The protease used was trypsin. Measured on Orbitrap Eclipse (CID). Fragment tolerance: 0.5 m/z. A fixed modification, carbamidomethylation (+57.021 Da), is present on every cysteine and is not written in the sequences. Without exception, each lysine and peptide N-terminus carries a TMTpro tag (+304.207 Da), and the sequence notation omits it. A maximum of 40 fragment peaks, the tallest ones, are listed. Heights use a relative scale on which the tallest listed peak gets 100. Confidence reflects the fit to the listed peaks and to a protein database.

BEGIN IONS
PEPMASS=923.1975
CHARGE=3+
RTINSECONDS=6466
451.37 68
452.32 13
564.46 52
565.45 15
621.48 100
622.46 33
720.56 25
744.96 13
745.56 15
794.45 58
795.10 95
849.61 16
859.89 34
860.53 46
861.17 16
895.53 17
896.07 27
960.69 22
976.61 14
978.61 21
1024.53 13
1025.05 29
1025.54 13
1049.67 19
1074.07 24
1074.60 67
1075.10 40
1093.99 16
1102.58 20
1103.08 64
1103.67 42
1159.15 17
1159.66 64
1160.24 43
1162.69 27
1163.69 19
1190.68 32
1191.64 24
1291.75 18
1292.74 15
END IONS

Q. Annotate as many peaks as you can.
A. {"y1 +K": 451.37, "y2 +L": 564.46, "y3 +G": 621.48, "y4 +V": 720.56, "y5 +E": 849.61, "y6 +E": 978.61, "y7 +A": 1049.67, "y8 +I": 1162.69, "y19++": 1075.10, "b7": 976.61, "b9 +TL": 1190.68, "b10 +T": 1291.75, "b15++": 859.89, "b16++ +A": 895.53, "b18++ +EE": 1025.05, "b19++ +V": 1074.07, "b20++ +G": 1103.08, "b21++ +L": 1159.15, "b13-H2O++": 744.96, "b14-H2O++": 794.45, "y1 isotope": 452.32, "y2 isotope": 565.45, "y3 isotope": 622.46, "y8 isotope": 1163.69, "b9 isotope": 1191.64, "b10 isotope": 1292.74}

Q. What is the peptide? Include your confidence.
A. AMLGDIATLTGGTVIAEEVGLK - 99%

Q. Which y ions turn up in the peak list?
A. y1, y2, y3, y4, y5, y6, y7, y8 and y19.

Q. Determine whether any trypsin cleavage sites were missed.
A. No missed sites.

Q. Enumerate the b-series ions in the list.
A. b7, b9, b10, b15, b16, b18, b19, b20 and b21.